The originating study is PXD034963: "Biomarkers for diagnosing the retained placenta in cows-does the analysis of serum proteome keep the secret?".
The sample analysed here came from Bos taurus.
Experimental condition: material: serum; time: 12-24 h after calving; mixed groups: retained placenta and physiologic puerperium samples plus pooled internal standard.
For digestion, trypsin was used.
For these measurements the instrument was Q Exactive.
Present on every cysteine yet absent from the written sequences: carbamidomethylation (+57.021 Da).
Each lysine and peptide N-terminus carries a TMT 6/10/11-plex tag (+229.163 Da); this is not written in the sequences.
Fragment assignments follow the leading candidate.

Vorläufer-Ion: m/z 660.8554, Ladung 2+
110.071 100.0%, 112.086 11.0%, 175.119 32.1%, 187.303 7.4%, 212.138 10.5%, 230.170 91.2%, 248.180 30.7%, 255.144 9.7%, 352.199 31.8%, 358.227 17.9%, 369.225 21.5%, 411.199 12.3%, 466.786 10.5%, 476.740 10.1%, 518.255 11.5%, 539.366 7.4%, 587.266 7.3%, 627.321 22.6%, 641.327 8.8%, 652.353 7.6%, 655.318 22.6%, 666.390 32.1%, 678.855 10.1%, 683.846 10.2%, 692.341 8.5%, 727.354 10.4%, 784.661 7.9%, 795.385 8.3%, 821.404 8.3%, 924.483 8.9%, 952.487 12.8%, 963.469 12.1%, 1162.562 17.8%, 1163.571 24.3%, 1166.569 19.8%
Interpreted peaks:
- immonium H, 110.071
- tag ion, 230.170
- y1, 175.119
- y6, 666.390
- y3-NH3, 352.199
- b3, 655.318
- a3, 627.321
- y3, 369.225
- b1, 358.227
- b6, 952.487
- b5-H2O^2+, 411.199
- y8, 963.469
- b2, 518.255
- immonium R-NH3, 112.086
- b6^2+, 476.740
- y2-NH3, 255.144
- a6, 924.483
- b5-H2O, 821.404
- precursor-NH3^2+, 652.353
Match: QCHPSLPPR [strong]
Molecular formula: C54[13C]4H94N17[15N]O15S
Precursor error: -0.7 ppm
Cleavages seen: 5 of 8
Residues whose order the peaks leave open: P4-L6